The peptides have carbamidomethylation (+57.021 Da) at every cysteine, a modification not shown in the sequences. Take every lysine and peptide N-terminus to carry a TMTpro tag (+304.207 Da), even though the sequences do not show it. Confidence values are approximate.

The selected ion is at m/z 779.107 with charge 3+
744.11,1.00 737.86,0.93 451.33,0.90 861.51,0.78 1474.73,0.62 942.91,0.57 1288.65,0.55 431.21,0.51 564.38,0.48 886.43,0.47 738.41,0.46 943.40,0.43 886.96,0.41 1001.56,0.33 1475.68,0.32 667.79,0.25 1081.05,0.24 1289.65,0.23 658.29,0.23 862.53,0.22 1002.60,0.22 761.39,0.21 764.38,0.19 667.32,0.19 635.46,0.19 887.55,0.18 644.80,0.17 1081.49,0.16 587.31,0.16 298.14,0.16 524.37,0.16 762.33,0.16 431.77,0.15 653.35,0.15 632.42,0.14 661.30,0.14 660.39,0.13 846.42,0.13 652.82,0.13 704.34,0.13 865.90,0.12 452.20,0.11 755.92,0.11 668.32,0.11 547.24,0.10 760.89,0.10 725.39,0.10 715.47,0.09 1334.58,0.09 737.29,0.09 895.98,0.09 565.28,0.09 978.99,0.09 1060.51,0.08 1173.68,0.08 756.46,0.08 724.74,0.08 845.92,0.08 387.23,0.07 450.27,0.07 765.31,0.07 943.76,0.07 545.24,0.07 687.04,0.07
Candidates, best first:
1. LLDDLDALDWPEAIK, very high
Modified residues: only the fixed ones | Chemical formula: C95[13C]14H173N19[15N]4O32 | Calculated mass: 2334.2968 Da | Intensity explained: 54% | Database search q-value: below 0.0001 | Taxon: Streptomyces formicae | Observed mass: 2334.299 Da
Labelled peaks: {"y5²⁺": 431.21, "y1": 451.33, "y1 M+1": 452.20, "y6²⁺": 524.37, "y2": 564.38, "y2 M+1": 565.28, "b8²⁺": 587.31, "y3": 635.46, "b9²⁺": 644.80, "b10²⁺": 737.86, "b4": 761.39, "y4": 764.38, "y4 M+1": 765.31, "y12²⁺": 845.92, "y5": 861.51, "y5 M+1": 862.53, "b13²⁺": 886.43, "b14²⁺": 942.91, "b7": 1060.51, "b8": 1173.68, "b9": 1288.65, "b9 M+1": 1289.65, "b10": 1474.73, "b10 M+1": 1475.68}

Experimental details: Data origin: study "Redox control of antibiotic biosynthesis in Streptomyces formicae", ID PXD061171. Species of origin: Streptomyces formicae. Experimental condition: material: whole-cell biomass; medium: SFM agar; time: 5 days growth. Digestion: trypsin. Spectra were recorded on Orbitrap Eclipse using CID fragmentation. MS2 resolution: low (0.5 m/z tolerance).